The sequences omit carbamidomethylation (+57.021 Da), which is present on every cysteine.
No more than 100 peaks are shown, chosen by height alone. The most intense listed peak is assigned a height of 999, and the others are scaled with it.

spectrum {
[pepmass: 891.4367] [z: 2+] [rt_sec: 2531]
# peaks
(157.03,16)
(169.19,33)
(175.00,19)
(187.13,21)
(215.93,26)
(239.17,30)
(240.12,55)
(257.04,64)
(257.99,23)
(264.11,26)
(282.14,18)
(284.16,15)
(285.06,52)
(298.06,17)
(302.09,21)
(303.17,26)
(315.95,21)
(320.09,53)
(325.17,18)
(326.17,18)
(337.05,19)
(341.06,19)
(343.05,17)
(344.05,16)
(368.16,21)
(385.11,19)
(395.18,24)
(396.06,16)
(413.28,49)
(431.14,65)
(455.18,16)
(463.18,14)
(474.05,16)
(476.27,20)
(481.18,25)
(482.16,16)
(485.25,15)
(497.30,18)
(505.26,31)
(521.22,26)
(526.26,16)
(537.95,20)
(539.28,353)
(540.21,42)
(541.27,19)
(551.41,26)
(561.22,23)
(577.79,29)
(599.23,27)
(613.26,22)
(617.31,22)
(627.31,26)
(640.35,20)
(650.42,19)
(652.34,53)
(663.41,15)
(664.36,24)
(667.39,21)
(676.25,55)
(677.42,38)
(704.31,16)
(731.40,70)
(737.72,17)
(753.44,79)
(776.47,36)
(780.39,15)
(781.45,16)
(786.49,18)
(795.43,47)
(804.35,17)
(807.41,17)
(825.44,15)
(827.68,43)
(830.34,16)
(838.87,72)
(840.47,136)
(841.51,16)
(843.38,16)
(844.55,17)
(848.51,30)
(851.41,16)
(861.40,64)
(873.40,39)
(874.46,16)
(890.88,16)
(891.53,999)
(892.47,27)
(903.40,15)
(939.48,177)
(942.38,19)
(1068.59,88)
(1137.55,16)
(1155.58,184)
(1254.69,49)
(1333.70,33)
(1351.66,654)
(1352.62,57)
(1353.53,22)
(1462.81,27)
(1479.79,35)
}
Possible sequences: {"SSQQPVSEVSTIPCPR[Label:13C(6)15N(4)]": "99%"}
Molecular formula: C67[13C]6H122N18[15N]4O27S
Precursor mass error: -3.6 ppm
Matched intensity: 49%
Bonds covered: 12 of 15
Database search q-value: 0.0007
Protein's organism: Homo sapiens
Precursor neutral mass: 1780.859 Da
Residues whose order the peaks leave open: P13-C14, P15-R16
Peak annotations:
y2	282.14
y4	539.28
y5	652.34
y6	753.44
y7	840.47
y8	939.48
y9	1068.59
y10	1155.58
y11	1254.69
y12	1351.66
y12^2	676.25
y13	1479.79
b2	175.00
b3	303.17
b4	431.14
b6	627.31
b8	843.38
b9	942.38
y4-H2O	521.22
y10-H2O	1137.55
y12-H2O	1333.70
y13-NH3	1462.81
y13-H2O^2	731.40
y15-H2O^2	838.87
b2-H2O	157.03
b3-H2O	285.06
b4-H2O	413.28
b8-H2O	825.44
y4 M+1	540.21
y7 M+1	841.51
y12 M+1	1352.62

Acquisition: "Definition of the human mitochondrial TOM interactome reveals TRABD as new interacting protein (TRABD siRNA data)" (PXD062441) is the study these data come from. The sample was sourced from Homo sapiens. The sample: strain: HEK293 Flp-In T-REx; material: whole cell lysate; medium: SILAC DMEM high glucose with 10% dialyzed FBS; time: 72 h after siRNA transfection; silac mix: TRABD siRNA versus non-targeting siRNA. Digestion enzyme: trypsin. Instrument: Orbitrap Ascend; fragmentation: HCD. The fragment scans are low resolution (about ±0.5 m/z).